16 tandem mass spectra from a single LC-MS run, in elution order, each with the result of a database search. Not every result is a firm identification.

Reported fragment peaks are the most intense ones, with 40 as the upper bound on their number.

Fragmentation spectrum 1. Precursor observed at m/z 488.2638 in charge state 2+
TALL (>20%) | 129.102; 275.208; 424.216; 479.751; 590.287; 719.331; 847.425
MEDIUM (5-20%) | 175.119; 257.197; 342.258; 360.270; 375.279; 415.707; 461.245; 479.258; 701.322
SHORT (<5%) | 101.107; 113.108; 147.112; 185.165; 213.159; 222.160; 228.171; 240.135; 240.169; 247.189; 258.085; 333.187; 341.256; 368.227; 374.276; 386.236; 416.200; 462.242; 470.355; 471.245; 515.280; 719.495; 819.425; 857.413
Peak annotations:
175.119 → y1
333.187 → y3
461.245 → y4
590.287 → y5
719.331 → y6
847.425 → y7
424.216 → y7²⁺
257.197 → b2
386.236 → b3
515.280 → b4
701.322 → y6-H2O
415.707 → y7-NH3²⁺
240.169 → b2-NH3
368.227 → b3-H2O
101.107 → a1
479.258 → precursor-H2O²⁺
479.751 → precursor-NH3²⁺
Sequences that fit: {"KKEEQASR": 0.99}
Mods: none
Error: -1.5 ppm
Share of listed intensity explained: 63%
Bonds covered: 6 of 7
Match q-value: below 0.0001
Residues the ladder does not order: A6-S7

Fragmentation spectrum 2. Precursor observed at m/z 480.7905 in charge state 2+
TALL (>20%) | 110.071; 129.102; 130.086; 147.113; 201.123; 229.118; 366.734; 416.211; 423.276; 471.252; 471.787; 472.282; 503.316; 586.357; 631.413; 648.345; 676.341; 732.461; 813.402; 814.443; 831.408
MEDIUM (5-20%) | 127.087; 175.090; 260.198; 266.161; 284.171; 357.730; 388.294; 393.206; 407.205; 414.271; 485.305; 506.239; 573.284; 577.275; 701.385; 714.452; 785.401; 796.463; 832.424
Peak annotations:
147.113 → y1
260.198 → y2
388.294 → y3
503.316 → y4
631.413 → y5
732.461 → y6
366.734 → y6²⁺
423.276 → y7²⁺
229.118 → b2
573.284 → b5
701.385 → b6
129.102 → y1-H2O
130.086 → y1-NH3
485.305 → y4-H2O
714.452 → y6-H2O
357.730 → y6-H2O²⁺
414.271 → y7-H2O²⁺
796.463 → b7-H2O
201.123 → a2
471.787 → precursor-H2O²⁺
Sequences that fit: {"DLTKDKIK": 0.99}
Mods: none
Error: +1.4 ppm
Share of listed intensity explained: 55%
Bonds covered: 7 of 7
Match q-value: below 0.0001
Residues the ladder does not order: none

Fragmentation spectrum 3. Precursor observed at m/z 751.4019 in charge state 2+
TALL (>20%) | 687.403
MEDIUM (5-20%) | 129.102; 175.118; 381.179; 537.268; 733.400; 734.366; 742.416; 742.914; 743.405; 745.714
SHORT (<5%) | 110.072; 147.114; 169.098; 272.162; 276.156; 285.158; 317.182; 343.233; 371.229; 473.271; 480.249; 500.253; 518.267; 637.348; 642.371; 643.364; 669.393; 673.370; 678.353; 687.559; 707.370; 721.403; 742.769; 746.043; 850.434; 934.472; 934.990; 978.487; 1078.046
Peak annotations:
147.114 → y1
276.156 → y2
637.348 → y11²⁺
678.353 → b12²⁺
129.102 → y1-H2O
Sequences that fit: {"LDENRAKSQLAEK": 0.90}
Mods: none
Error: -0.2 ppm
Share of listed intensity explained: 7%
Bonds covered: 3 of 12
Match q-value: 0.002
Residues the ladder does not order: L1-D2, E3-A11

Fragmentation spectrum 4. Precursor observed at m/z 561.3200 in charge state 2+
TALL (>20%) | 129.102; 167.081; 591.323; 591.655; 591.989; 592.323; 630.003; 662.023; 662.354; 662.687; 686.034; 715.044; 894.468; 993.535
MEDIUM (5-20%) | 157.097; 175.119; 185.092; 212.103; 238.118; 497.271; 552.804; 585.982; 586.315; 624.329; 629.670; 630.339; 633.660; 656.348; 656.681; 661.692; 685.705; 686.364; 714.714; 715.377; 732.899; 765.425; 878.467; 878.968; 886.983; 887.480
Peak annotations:
765.425 → y6
894.468 → y7
993.535 → y8
497.271 → y8²⁺
129.102 → y1-H2O
552.804 → precursor-NH3²⁺
Sequences that fit: {"KVEAYLDRK": 0.90}
Mods: none
Error: +1.2 ppm
Share of listed intensity explained: 14%
Bonds covered: 3 of 8
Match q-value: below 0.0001
Residues the ladder does not order: A4-K9

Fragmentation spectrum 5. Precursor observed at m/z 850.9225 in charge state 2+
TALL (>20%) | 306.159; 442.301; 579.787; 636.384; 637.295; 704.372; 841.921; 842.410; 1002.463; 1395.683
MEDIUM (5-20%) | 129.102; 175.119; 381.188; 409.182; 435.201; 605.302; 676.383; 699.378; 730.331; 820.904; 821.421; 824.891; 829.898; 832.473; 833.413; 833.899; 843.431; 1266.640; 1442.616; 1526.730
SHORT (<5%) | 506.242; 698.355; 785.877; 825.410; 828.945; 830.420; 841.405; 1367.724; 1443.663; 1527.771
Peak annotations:
175.119 → y1
306.159 → y2
435.201 → y3
1002.463 → y8
579.787 → y9²⁺
637.295 → y10²⁺
730.331 → y12²⁺
699.378 → b6
1266.640 → b11
1395.683 → b12
1526.730 → b13
841.921 → precursor-H2O²⁺
842.410 → precursor-NH3²⁺
Sequences that fit: {"LKGEDRPINNEEMR": 0.99}
Mods: none
Error: -0.4 ppm
Share of listed intensity explained: 58%
Bonds covered: 7 of 13
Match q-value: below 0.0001
Residues the ladder does not order: L1-K2, G3-E4, P7-E11

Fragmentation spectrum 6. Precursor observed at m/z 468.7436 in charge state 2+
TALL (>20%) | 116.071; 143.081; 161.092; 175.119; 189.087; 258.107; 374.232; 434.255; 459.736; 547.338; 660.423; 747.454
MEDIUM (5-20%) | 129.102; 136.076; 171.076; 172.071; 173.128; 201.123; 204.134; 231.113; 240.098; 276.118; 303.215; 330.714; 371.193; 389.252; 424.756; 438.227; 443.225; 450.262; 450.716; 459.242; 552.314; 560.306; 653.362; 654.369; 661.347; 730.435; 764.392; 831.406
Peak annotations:
204.134 → y2
560.306 → y5
661.347 → y6
129.102 → y1-H2O
443.225 → y4-H2O
459.736 → precursor-H2O²⁺
Sequences that fit: {"QFTVEQGK": 0.90}
Mods: none
Error: +1.5 ppm
Share of listed intensity explained: 10%
Bonds covered: 3 of 7
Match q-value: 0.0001
Residues the ladder does not order: Q1-F2, V4-Q6, G7-K8
Likely co-fragmented peptide: STSLLMKR, charge 2, m/z 468.27; its peaks: y1 175.119, b2 189.087, b3 276.118, y2 303.215, y3 434.255, y4 547.338, y5 660.423, y6 747.454

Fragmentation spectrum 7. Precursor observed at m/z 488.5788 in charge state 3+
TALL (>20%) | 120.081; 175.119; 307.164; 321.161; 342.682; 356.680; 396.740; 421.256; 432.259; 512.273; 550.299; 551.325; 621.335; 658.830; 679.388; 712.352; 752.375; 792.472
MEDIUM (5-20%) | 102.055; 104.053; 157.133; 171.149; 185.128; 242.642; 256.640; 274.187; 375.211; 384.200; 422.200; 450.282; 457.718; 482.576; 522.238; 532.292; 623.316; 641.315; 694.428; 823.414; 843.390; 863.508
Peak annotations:
175.119 → y1
274.187 → y2
421.256 → y3
550.299 → y4
621.335 → y5
752.375 → y6
823.414 → y7
623.316 → y10²⁺
658.830 → y11²⁺
375.211 → b3
512.273 → b4
256.640 → b4²⁺
641.315 → b5
321.161 → b5²⁺
712.352 → b6
356.680 → b6²⁺
843.390 → b7
422.200 → b7²⁺
457.718 → b8²⁺
522.238 → b9²⁺
532.292 → y4-H2O
482.576 → precursor-H2O³⁺
102.055 → E immonium
104.053 → M immonium
120.081 → F immonium
Sequences that fit: {"FARHEAMAEFVR": 0.99}
Mods: none
Error: +0.4 ppm
Share of listed intensity explained: 71%
Bonds covered: 11 of 11
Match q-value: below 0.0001
Residues the ladder does not order: none
Likely co-fragmented peptide: LALQTFKR, charge 2, m/z 488.80; its peaks: b2 185.128, y3 450.282, y5 679.388, y6 792.472, y7 863.508

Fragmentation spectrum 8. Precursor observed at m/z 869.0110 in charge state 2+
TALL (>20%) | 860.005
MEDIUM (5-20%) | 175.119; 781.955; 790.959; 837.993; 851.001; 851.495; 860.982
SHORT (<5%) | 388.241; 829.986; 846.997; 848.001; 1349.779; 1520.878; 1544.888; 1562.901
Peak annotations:
175.119 → y1
388.241 → y3
1349.779 → b13
1562.901 → b15
781.955 → b15²⁺
1544.888 → b15-H2O
860.005 → precursor-H2O²⁺
Sequences that fit: {"TALPTIGIRPTIDGRR": 0.60}

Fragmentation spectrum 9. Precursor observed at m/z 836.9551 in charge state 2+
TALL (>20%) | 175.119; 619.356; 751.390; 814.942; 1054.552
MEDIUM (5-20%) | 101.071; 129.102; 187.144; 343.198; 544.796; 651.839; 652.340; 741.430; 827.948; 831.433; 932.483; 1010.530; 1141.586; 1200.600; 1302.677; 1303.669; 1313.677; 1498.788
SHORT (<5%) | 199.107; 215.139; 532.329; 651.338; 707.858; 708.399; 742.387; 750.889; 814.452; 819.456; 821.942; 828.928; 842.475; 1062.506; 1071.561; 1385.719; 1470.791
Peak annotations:
175.119 → y1
532.329 → y4
619.356 → y5
831.433 → y7
932.483 → y8
544.796 → y9²⁺
215.139 → b2
343.198 → b3
741.430 → b6
842.475 → b7
1054.552 → b9
1141.586 → b10
1498.788 → b13
1071.561 → y9-NH3
1200.600 → y10-NH3
1313.677 → y11-NH3
187.144 → a2
1470.791 → a13
827.948 → precursor-H2O²⁺
199.107 → int(TP)
101.071 → Q immonium
Sequences that fit: {"TLQLERTPDSPFIR": 0.99}
Mods: none
Error: +0.7 ppm
Share of listed intensity explained: 67%
Bonds covered: 8 of 13
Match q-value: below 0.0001
Residues the ladder does not order: T1-L2, L4-E5, P8-D9, P11-I13

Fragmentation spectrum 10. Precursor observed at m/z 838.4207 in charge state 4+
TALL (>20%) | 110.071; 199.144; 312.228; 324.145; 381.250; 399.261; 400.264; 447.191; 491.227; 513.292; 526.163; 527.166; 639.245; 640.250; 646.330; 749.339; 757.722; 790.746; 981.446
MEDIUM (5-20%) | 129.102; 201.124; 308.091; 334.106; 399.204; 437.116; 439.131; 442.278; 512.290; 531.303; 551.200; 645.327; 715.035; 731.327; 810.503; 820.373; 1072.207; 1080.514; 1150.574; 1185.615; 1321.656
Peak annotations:
981.446 → y8
491.227 → y8²⁺
1080.514 → y9
1321.656 → y11
1150.574 → y19²⁺
324.145 → b2
715.035 → b18³⁺
757.722 → b19³⁺
1185.615 → b20²⁺
790.746 → b20³⁺
110.071 → H immonium
Sequences that fit: {"HWEATVAQKEEDLQKHVLQVPMYEQASR": 0.60}

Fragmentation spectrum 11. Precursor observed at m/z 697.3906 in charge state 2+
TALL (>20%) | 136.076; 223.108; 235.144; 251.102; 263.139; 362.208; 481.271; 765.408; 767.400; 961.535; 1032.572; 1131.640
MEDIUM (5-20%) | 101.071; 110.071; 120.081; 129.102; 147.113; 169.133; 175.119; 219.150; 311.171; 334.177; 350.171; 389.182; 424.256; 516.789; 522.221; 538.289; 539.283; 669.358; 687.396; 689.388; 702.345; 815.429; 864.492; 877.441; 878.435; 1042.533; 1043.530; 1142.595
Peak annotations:
147.113 → y1
538.289 → y4
765.408 → y6
961.535 → y8
481.271 → y8²⁺
1032.572 → y9
516.789 → y9²⁺
1131.640 → y10
263.139 → b2
362.208 → b3
129.102 → y1-H2O
235.144 → a2
311.171 → int(PVN)
334.177 → int(YVA)
424.256 → int(PVNI)
539.283 → int(PVNID)
702.345 → int(PVNIDY)
136.076 → Y immonium
Sequences that fit: {"VYVAPVNIDYIK": 0.99}
Mods: none
Error: +1.0 ppm
Share of listed intensity explained: 65%
Bonds covered: 6 of 11
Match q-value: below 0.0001
Residues the ladder does not order: V1-Y2, P5-V6, N7-I8, D9-I11

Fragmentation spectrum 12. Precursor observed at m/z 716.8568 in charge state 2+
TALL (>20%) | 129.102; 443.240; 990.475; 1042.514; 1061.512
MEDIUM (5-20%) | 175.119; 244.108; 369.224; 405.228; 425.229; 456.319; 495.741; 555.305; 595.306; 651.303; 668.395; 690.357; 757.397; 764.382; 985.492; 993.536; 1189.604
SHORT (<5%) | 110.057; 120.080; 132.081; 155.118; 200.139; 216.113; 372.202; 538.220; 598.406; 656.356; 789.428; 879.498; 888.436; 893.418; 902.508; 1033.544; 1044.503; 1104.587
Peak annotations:
175.119 → y1
405.228 → y3
764.382 → y6
893.418 → y7
990.475 → y8
495.741 → y8²⁺
1061.512 → y9
1189.604 → y10
595.306 → y10²⁺
244.108 → b2
372.202 → b3
443.240 → b4
425.229 → b4-H2O
216.113 → a2
200.139 → int(KA)
Sequences that fit: {"GWKAPELMDMVR": 0.99}
Mods: none
Error: -0.9 ppm
Share of listed intensity explained: 54%
Bonds covered: 7 of 11
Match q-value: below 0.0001
Residues the ladder does not order: G1-W2, L7-D9, M10-V11
Likely co-fragmented peptide: KITIPDPNNIGPMTTWPPR, charge 3, m/z 716.72; its peaks: y3 369.224, b4 456.319, y4 555.305, y5 656.356, b6 668.395, y6 757.397, b8 879.498, y7 888.436, y8 985.492, b9 993.536, y9 1042.514

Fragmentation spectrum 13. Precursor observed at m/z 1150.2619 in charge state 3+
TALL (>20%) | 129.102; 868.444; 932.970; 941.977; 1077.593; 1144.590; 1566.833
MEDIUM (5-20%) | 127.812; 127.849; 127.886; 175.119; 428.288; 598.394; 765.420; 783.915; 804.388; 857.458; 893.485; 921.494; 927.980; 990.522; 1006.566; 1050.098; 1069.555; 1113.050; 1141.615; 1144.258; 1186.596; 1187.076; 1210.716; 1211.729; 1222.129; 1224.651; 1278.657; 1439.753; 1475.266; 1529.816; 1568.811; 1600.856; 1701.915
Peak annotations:
175.119 → y1
765.420 → y7
893.485 → y8
1006.566 → y9
1077.593 → y10
1224.651 → y11
1566.833 → y15
783.915 → y15²⁺
857.458 → y16²⁺
921.494 → y17²⁺
1439.753 → y26²⁺
1475.266 → y27²⁺
804.388 → b15²⁺
868.444 → b16²⁺
941.977 → b17²⁺
990.522 → b18²⁺
1113.050 → b21²⁺
1186.596 → b22²⁺
1222.129 → b23²⁺
1278.657 → b24²⁺
1069.555 → y20-NH3²⁺
932.970 → b17-H2O²⁺
1144.258 → precursor-H2O³⁺
1144.590 → precursor-NH3³⁺
Sequences that fit: {"KDNAAAGAFYRELAEKFPSSAFALQSGGYLLR": 0.90}
Mods: none
Error: +1.8 ppm
Share of listed intensity explained: 71%
Bonds covered: 12 of 31
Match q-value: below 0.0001
Residues the ladder does not order: K1-A5, G7-E15, S19-A21, S26-L31

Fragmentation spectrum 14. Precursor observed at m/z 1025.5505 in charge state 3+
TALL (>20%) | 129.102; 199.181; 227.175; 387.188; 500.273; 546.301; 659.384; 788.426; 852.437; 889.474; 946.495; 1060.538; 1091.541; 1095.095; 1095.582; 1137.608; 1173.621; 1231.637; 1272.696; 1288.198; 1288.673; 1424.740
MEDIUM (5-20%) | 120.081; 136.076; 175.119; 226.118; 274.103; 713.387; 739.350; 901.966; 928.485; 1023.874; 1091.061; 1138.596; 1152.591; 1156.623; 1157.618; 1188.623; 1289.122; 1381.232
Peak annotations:
175.119 → y1
546.301 → y6
659.384 → y7
788.426 → y8
889.474 → y9
946.495 → y10
1060.538 → y11
1173.621 → y12
1272.696 → y13
1095.095 → y21²⁺
1152.591 → y22²⁺
1231.637 → y24²⁺
1424.740 → y28²⁺
227.175 → b2
500.273 → b5
713.387 → b14²⁺
852.437 → b16²⁺
901.966 → b17²⁺
928.485 → y10-H2O
199.181 → a2
274.103 → int(SGE)
387.188 → int(LSGE)
136.076 → Y immonium
Sequences that fit: {"LLSGELSADLRAQAYDVVLNGTELGGGSIR": 0.90}
Mods: none
Error: +8.2 ppm
Share of listed intensity explained: 71%
Bonds covered: 16 of 29
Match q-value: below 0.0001
Residues the ladder does not order: S3-E5, S7-A8, L10-A14, Y15-D16, G25-I29

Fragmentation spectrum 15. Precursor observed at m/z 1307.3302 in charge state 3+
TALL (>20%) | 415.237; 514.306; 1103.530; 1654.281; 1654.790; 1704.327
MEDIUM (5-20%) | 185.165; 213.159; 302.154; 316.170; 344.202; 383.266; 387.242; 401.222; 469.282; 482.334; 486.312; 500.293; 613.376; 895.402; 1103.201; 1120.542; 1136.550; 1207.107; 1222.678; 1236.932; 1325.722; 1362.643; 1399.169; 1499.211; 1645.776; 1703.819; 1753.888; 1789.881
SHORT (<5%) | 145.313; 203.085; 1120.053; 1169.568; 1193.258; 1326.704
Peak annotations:
1325.722 → y11
1207.107 → y21²⁺
1654.281 → y29²⁺
1703.819 → y30²⁺
213.159 → b2
344.202 → b3
415.237 → b4
514.306 → b5
613.376 → b6
1645.776 → y29-NH3²⁺
185.165 → a2
387.242 → a4
486.312 → a5
302.154 → int(MAV)
316.170 → int(LMA)
401.222 → int(MAVV)
1704.327 → y30²⁺ M+1
Sequences that fit: {"VLMAVVPVDTVHMDVRPDTAEGFDALRSLAEYFQK": 0.60}

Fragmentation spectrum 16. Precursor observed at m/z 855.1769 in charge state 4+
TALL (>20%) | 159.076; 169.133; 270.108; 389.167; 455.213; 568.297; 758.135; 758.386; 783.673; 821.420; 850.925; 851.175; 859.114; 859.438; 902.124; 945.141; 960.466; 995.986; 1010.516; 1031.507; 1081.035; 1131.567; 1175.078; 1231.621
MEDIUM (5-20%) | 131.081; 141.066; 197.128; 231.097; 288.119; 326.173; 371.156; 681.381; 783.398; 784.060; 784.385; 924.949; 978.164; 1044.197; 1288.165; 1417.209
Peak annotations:
859.438 → y16²⁺
924.949 → y17²⁺
960.466 → y18²⁺
995.986 → y19²⁺
1031.507 → y20²⁺
1081.035 → y21²⁺
1131.567 → y22²⁺
1175.078 → y23²⁺
1231.621 → y24²⁺
821.420 → y24³⁺
1288.165 → y25²⁺
859.114 → y25³⁺
902.124 → y26³⁺
1417.209 → y27²⁺
945.141 → y27³⁺
978.164 → y28³⁺
1010.516 → y29³⁺
1044.197 → y30³⁺
783.398 → y30⁴⁺
159.076 → b2
288.119 → b3
389.167 → b4
141.066 → b2-H2O
270.108 → b3-H2O
371.156 → b4-H2O
131.081 → a2
850.925 → precursor-NH3⁴⁺
169.133 → int(PV-CO)
197.128 → int(PV)
231.097 → int(TE)
326.173 → int(PVE)
455.213 → int(PVEE)
568.297 → int(PVEEL)
681.381 → int(PVEELI)
851.175 → precursor-NH3⁴⁺ M+1
Sequences that fit: {"GTETPVEELISTVAAAMKEEGADITATENAGRR": 0.99}
Mods: none
Error: +1.6 ppm
Share of listed intensity explained: 84%
Bonds covered: 16 of 32
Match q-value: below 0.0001
Residues the ladder does not order: G1-T2, K18-R33

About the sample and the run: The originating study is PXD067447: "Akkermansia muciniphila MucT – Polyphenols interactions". Taxon: Akkermansia muciniphila ATCC BAA-835. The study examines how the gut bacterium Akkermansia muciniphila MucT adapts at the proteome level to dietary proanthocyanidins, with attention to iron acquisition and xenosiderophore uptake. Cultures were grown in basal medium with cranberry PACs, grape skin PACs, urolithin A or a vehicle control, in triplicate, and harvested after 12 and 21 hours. Cell pellets lysed by sonication in Tris buffer, proteins reduced, alkylated and trypsin digested; peptides analysed by nanoLC-MS/MS on an nLC1000 with an Orbitrap Exploris 480. Recorded for this sample: strain: MucT (ATCC BAA-835); material: cells; medium: basal medium; treatment: vehicle control; time: 21 h. The protease used was trypsin. MS/MS on Orbitrap Exploris 480, fragmentation by HCD.